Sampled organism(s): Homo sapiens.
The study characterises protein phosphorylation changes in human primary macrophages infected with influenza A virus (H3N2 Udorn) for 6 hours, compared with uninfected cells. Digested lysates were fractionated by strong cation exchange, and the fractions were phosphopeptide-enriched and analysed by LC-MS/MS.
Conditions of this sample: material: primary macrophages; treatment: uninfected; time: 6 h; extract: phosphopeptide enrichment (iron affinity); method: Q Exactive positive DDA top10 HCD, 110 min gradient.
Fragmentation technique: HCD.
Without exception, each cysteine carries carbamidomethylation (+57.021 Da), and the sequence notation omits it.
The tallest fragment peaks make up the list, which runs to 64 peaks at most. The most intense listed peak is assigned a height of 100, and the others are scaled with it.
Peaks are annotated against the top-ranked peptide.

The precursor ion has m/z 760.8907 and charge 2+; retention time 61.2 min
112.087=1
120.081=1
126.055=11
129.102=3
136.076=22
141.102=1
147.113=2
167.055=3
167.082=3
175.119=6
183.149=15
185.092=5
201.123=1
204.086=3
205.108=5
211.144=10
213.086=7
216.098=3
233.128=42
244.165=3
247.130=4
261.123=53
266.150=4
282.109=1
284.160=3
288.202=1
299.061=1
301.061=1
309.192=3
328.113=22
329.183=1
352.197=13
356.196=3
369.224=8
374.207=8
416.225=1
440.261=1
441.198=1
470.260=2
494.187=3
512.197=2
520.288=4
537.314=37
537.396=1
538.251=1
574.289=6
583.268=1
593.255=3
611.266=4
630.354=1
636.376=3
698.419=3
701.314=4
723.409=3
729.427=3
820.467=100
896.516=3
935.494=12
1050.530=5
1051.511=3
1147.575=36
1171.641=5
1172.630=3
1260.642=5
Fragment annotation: 112.087 [imm R-NH3], 136.076 [imm Y], 167.082 [int PS-H2O], 175.119 [y1], 183.149 [int PL-CO], 185.092 [int PS], 211.144 [int PL], 213.086 [int PD], 233.128 [a2], 261.123 [b2], 266.150 [int PAP], 284.160 [int PSV], 328.113 [int PDD], 352.197 [y3-NH3], 356.196 [b3-H2O], 369.224 [y3], 374.207 [b3], 440.261 [y4], 441.198 [int LPDD], 512.197 [int PDDPS], 520.288 [y5-NH3], 537.314 [y5], 538.251 [int PLPDD], 574.289 [y11^2+], 611.266 [int PDDPSV], 636.376 [y6], 701.314 [b6], 723.409 [y7], 820.467 [y8], 935.494 [y9], 1050.530 [y10], 1147.575 [y11]
Peptide call: YPLPDDPSVPAPPR
Certainty: high
Molecular formula: C70H105N17O21
Theoretical neutral mass: 1519.7671 Da
Share of listed intensity explained: 84%
Protein: Myoferlin (MYOF, Q9NZM1)
Species: Homo sapiens
Order taken from the database: Y1-P2